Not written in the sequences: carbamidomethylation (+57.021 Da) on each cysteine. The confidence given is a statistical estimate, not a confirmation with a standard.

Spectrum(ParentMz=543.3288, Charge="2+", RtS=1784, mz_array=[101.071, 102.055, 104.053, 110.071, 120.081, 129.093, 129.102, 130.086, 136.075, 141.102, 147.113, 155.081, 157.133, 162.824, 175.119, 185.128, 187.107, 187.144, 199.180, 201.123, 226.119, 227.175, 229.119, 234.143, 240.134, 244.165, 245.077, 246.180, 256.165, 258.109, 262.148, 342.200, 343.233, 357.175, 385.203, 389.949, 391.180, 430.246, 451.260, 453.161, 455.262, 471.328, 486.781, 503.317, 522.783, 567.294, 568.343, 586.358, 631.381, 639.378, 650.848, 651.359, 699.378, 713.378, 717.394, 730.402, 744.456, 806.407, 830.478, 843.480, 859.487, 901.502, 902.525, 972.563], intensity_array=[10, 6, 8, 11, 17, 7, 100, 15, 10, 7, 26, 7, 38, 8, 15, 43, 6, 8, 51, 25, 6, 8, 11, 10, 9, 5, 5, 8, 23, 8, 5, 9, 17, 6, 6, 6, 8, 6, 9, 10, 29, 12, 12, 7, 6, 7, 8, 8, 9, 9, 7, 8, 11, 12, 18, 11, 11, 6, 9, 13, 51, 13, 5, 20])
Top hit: IIDIQEKVK, strong
Modified residues: none | Cleavages seen: 7 of 8 | Stretches of unproven order: E6-K7
Peak assignments: immonium Q = 101.07, immonium E = 102.06, y1-H2O = 129.10, y1-NH3 = 130.09, y1 = 147.11, a2 = 199.18, b2 = 227.18, y2 = 246.18, b3 = 342.20, int DIQ = 357.18, y7++ = 430.25, y8++ = 486.78, y4 = 503.32, y5 = 631.38, y6 = 744.46, y7 = 859.49, y8 = 972.56

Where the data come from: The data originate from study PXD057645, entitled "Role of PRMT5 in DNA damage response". Derived from Homo sapiens. Proteins were cut into peptides with trypsin. The spectra come from Orbitrap Exploris 240, and fragmentation was by HCD.